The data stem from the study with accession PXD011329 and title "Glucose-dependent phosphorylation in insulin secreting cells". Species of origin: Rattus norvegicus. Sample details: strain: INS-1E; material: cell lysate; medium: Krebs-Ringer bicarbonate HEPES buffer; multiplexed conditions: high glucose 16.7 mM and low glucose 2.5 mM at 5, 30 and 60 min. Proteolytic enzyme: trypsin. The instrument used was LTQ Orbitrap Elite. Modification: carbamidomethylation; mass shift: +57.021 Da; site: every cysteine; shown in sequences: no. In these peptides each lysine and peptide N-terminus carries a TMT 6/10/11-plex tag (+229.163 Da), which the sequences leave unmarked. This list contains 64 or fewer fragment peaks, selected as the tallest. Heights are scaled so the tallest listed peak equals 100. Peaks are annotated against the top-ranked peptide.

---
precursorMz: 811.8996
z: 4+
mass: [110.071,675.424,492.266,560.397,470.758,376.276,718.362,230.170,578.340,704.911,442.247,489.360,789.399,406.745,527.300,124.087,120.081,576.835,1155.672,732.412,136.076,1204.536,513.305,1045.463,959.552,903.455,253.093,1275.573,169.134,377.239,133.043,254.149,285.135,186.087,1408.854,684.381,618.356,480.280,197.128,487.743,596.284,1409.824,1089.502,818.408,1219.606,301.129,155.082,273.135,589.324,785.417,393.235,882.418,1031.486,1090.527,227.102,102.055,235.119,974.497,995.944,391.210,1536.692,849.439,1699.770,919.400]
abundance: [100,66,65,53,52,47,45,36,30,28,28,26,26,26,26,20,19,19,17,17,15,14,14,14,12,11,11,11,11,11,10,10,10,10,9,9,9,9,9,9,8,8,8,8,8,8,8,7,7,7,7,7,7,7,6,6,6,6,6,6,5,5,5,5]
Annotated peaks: 376.276 y1, 489.360 y2, 560.397 y3, 675.424 y4, 406.745 y5^2, 959.552 y6, 480.280 y6^2, 1155.672 y8, 578.340 y8^2, 704.911 y11^2, 377.239 b1, 492.266 b2, 589.324 b3, 718.362 b4, 789.399 b5, 1089.502 b8, 1204.536 b9, 1275.573 b10, 1045.463 b17^2, 155.082 internal-PG, 169.134 internal-VP-28, 186.087 internal-AN, 197.128 internal-VP, 227.102 internal-PE, 235.119 internal-HP, 253.093 internal-HD, 254.149 internal-PGV, 273.135 internal-YH-28, 285.135 internal-FH, 301.129 internal-YH, 391.210 internal-HPGV, 596.284 internal-PVFHD, 102.055 Imm-E, 110.071 Imm-H, 120.081 Imm-F, 133.043 Imm-C(cam), 136.076 Imm-Y, 230.170 intact tag
First choice: FDPEANADDACTYHPGVPVFHDALK
Match confidence: 99%
PTMs: only the fixed ones | Molecular formula: C140[13C]8H216N34[15N]2O44S | Calculated monoisotopic mass: 3243.5701 Da | Bond coverage: 16 of 24 | Species: Rattus norvegicus | Observed mass: 3243.569 Da | Order taken from the database: N6-D8, C11-H14, P15-V17, P18-V19